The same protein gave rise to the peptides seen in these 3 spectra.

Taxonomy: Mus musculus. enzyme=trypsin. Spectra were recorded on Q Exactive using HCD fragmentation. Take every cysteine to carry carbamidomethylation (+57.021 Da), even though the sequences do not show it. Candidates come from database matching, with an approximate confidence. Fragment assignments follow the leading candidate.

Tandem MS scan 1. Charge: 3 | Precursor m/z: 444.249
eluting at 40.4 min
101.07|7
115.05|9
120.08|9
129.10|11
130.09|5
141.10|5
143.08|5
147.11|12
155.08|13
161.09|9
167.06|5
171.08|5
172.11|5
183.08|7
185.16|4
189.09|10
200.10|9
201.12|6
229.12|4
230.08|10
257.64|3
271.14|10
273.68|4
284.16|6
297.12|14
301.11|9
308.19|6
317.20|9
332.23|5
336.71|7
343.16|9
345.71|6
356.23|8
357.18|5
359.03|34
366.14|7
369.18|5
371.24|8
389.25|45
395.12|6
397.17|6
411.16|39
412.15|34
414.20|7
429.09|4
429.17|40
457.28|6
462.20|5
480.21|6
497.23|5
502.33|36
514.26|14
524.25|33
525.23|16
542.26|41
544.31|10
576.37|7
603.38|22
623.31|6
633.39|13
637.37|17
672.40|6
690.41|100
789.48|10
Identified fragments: 147.11: y_1 | 389.25: y_2 | 502.33: y_3 | 603.38: y_4 | 690.41: y_5 | 345.71: y_5(2+) | 789.48: y_6 | 200.10: b_2 | 429.17: b_4 | 542.26: b_5 | 129.10: y_1-H2O | 130.09: y_1-NH3 | 371.24: y_2-H2O | 672.40: y_5-H2O | 336.71: y_5-H2O(2+) | 183.08: b_2-NH3 | 297.12: b_3-NH3 | 411.16: b_4-H2O | 412.15: b_4-NH3 | 524.25: b_5-H2O | 525.23: b_5-NH3 | 623.31: b_6-H2O | 101.07: a_1 | 172.11: a_2 | 514.26: a_5 | 161.09: int ST-CO | 171.08: int ST-H2O | 189.09: int ST | 201.12: int DL-CO | 229.12: int DL | 230.08: int ND | 301.11: int AND | 343.16: int NDL | 356.23: int LK[GG] | 414.20: int ANDL | 457.28: int TLK[GG] | 544.31: int STLK[GG]
Interpretation: QANDLVSTLK[GG]K (almost certain, 99%)

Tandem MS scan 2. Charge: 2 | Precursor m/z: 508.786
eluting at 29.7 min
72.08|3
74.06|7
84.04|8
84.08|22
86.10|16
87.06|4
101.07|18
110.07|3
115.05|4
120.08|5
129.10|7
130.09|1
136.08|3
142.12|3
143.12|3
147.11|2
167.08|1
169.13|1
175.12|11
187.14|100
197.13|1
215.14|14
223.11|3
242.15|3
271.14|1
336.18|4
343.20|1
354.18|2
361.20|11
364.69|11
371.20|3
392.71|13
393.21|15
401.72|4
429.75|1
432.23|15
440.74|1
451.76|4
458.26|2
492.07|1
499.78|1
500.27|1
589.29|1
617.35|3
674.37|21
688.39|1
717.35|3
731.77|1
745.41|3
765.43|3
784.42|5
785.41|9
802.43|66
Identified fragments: 175.12: y_1 | 361.20: y_2 | 432.23: y_3 | 674.37: y_4 | 802.43: y_5 | 401.72: y_5(2+) | 458.26: y_6(2+) | 215.14: b_2 | 343.20: b_3 | 785.41: y_5-NH3 | 393.21: y_5-NH3(2+) | 197.13: b_2-H2O | 74.06: a_1 | 187.14: a_2 | 499.78: precursor-H2O(2+) | 500.27: precursor-NH3(2+) | 242.15: int IQ | 371.20: int QK[GG] | 84.04: imm. Q-NH3 | 86.10: imm. L/I | 101.07: imm. Q
Interpretation: TIQK[GG]AWR (almost certain, 99%)

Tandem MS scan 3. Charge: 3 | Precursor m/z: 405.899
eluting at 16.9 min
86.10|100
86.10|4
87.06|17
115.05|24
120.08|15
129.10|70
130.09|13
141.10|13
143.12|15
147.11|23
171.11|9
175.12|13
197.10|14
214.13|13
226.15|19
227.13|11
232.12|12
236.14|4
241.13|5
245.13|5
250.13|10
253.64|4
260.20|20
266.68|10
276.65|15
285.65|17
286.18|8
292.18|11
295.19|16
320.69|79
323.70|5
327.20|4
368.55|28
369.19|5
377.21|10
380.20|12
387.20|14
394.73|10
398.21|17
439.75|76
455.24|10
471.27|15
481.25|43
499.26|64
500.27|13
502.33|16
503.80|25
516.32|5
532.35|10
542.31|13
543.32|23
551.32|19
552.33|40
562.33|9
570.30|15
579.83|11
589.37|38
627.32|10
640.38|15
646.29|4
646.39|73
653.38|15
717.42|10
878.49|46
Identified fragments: 147.11: y_1 | 260.20: y_2 | 502.33: y_3 | 589.37: y_4 | 295.19: y_4(2+) | 646.39: y_5 | 323.70: y_5(2+) | 717.42: y_6 | 579.83: y_10(2+) | 214.13: b_2 | 398.21: b_4 | 499.26: b_5 | 250.13: b_5(2+) | 570.30: b_6 | 285.65: b_6(2+) | 627.32: b_7 | 129.10: y_1-H2O | 130.09: y_1-NH3 | 286.18: y_4-H2O(2+) | 197.10: b_2-NH3 | 380.20: b_4-H2O | 481.25: b_5-H2O | 241.13: b_5-H2O(2+) | 276.65: b_6-H2O(2+) | 471.27: a_5 | 369.19: int GSK[GG]-H2O | 387.20: int GSK[GG] | 86.10: imm. L/I
Interpretation: GRPSTAGSK[GG]IK (almost certain, 99%)

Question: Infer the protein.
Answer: Unconventional myosin-If (Myo1f, P70248).

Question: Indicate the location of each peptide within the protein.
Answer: GRPSTAGSKIK (554-564), QANDLVSTLKK (566-576), TIQKAWR (699-705).

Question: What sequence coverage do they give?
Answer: The covered part amounts to 29 of 1099 residues (3%).